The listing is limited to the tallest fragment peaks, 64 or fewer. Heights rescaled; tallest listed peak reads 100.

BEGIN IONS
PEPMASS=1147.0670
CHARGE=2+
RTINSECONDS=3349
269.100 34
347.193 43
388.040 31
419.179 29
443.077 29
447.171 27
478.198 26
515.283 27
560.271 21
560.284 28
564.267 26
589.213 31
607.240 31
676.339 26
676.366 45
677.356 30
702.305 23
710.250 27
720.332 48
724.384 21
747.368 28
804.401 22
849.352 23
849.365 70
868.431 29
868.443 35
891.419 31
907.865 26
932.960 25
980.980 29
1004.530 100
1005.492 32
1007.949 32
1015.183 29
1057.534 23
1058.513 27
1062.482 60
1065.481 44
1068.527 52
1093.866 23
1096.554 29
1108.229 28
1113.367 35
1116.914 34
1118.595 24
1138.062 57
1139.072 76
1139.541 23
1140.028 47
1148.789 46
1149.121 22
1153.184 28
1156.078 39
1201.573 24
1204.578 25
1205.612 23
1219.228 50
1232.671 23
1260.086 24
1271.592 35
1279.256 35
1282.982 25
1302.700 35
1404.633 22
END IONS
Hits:
1. SAMSTEIENVNLSLQDTIAEK, highly likely
Formula: C95H161N25O38S | Calculated monoisotopic mass: 2292.1155 Da | Matched intensity: 24% | Species: Candidatus Lokiarchaeum | Precursor neutral mass: 2292.119 Da
Peak assignments:
1004.530  y9
849.365  b8
1062.482  b10
1138.062  p-H2O²⁺
720.332  b7
347.193  y3
1271.592  b12-H2O
607.240  b6
478.198  b5
702.305  b7-H2O
804.401  y7

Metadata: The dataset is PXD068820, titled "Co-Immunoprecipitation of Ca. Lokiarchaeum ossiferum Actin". The biological source of the sample is Candidatus Lokiarchaeum ossiferum. Recorded for this sample: material: formaldehyde-crosslinked cell lysate; treatment: anti-Lokiactin antibody pull-down; extract: immunoprecipitation, on-bead digest. Protein cleavage by trypsin. Acquired on timsTOF HT.